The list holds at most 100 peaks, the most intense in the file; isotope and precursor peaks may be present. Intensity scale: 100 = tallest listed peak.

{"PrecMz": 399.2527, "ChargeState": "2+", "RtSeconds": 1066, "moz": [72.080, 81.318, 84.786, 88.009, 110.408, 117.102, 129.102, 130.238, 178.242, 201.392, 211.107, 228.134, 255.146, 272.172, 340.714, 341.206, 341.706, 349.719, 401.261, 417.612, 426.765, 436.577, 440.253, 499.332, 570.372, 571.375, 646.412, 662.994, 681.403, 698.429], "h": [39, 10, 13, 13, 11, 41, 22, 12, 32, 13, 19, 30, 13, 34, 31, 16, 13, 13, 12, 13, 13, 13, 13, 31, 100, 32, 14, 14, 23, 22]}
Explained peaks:
  272.17 y2 +PR
  499.33 y4 +VK
  570.37 y5 +A
  698.43 y6 +Q
  349.72 y6²⁺
  228.13 b2 +VQ
  255.15 y2-NH3
  681.40 y6-NH3
  341.21 y6-NH3²⁺
  211.11 b2-NH3
  72.08 V immonium
  341.71 y6-NH3²⁺ isotope
  571.38 y5 isotope
Suggested sequence: VQAVKPR
Chance of being right: 99%
Chemical formula: C35H64N12O9 | Calculated monoisotopic mass: 796.4919 Da | Intensity explained: 57% | Backbone bonds with an ion: 4 of 6 | Precursor neutral mass: 796.491 Da | Order taken from the database: V4-K5, P6-R7

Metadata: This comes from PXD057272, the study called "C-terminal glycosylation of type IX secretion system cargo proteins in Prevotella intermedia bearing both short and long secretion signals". The analysed material came from Prevotella intermedia ATCC 25611 = DSM 20706. Sample conditions: strain: ATCC 25611; medium: brain-heart infusion and tryptic soy broth with hemin, vitamin K and cysteine; time: 24 h growth. The protease here was trypsin. Data were collected on Orbitrap Fusion Lumos.